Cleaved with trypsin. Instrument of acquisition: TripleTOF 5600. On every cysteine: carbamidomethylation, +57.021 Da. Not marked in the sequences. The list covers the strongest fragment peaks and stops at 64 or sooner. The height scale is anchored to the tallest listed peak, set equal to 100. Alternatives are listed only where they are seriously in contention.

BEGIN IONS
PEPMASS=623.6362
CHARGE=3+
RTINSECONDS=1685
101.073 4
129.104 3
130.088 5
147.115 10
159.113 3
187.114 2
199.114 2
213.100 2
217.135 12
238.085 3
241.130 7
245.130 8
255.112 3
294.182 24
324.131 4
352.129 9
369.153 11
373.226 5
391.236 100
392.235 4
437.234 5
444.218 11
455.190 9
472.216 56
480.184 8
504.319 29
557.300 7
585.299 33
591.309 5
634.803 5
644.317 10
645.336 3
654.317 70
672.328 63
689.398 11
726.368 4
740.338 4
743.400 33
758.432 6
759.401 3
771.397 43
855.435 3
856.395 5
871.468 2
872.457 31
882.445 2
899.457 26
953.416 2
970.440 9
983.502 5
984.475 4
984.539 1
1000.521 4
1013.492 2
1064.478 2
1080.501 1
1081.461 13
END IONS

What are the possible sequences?
* REGEISVQNS(+79.97)GQLPFK: 99%

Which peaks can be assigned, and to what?
130.09 is y1-17, 147.12 is y1, 217.14 is int PF-28, 245.13 is int PF, 294.18 is y2, 373.23 is y3-18, 391.24 is y3, 444.22 is a4, 455.19 is b4-17, 472.22 is b4, 504.32 is y4, 557.30 is a5, 585.30 is b5, 654.32 is b6-18, 672.33 is b6, 689.40 is y6, 743.40 is y14-98^2, 758.43 is y7-98, 771.40 is b7, 856.40 is y7, 871.47 is a8, 872.46 is y8-98, 882.45 is b8-17, 899.46 is b8, 953.42 is y8-17, 970.44 is y8, 1000.52 is y9-98, 1013.49 is b9, 1080.50 is y9-18, 1081.46 is y9-17

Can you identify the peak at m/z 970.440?
m/z 970.440: y8, the last 8 residues (NSGQLPFK), charge 1+.